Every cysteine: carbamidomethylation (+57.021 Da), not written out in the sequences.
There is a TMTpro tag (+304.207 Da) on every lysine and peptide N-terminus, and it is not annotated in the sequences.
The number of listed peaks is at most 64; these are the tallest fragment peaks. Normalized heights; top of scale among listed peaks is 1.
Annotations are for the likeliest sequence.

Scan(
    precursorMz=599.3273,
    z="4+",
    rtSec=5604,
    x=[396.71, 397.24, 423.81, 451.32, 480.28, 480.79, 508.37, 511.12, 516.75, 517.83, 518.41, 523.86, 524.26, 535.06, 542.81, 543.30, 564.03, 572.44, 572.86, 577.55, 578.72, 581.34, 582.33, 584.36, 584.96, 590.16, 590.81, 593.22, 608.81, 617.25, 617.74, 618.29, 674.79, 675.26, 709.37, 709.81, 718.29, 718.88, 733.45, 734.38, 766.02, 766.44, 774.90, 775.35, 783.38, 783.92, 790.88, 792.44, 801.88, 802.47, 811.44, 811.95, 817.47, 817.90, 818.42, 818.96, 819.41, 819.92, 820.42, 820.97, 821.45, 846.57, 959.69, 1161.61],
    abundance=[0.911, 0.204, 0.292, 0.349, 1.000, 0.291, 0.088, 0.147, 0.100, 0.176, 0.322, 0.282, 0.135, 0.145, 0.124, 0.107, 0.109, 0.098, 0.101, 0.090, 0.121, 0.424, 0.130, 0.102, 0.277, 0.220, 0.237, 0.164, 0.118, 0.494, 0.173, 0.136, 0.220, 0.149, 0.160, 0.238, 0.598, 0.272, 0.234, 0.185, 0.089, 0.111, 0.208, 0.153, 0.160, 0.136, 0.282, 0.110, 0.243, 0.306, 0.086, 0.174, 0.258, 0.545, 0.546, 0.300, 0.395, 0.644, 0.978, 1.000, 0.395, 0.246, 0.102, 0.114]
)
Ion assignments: 451.32: y1 +K | 792.44: y4 +PED | 396.71: y4++ | 617.25: y9++ | 674.79: y10++ +D | 718.29: y11++ +S | 774.90: y12++ +I | 733.45: b4 | 846.57: b5 +I | 959.69: b6 +I | 1161.61: b8 +SD | 581.34: b8++ | 801.88: b13++
Interpretation: SLLDIISDPDAGTPEDK
Probability: 99%
Formula: C92[13C]14H174N20[15N]4O37; Calculated monoisotopic mass: 2393.2823 Da; Mass error: -0.9 ppm; Cleavages seen: 7 of 16; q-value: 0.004; Taxon: Homo sapiens; Residues the ladder does not order: S1-D4, P9-T13, P14-D16

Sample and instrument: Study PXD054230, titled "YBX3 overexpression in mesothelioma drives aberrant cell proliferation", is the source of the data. The sample derives from Homo sapiens. The sample: material: cultured cells; mixed conditions: mesothelioma patient-derived cell lines 7T, 8T, 13T and healthy primary control cells. Digestion: trypsin. Acquisition: CID on Orbitrap Fusion Lumos. Fragment m/z values are accurate only to about 0.5.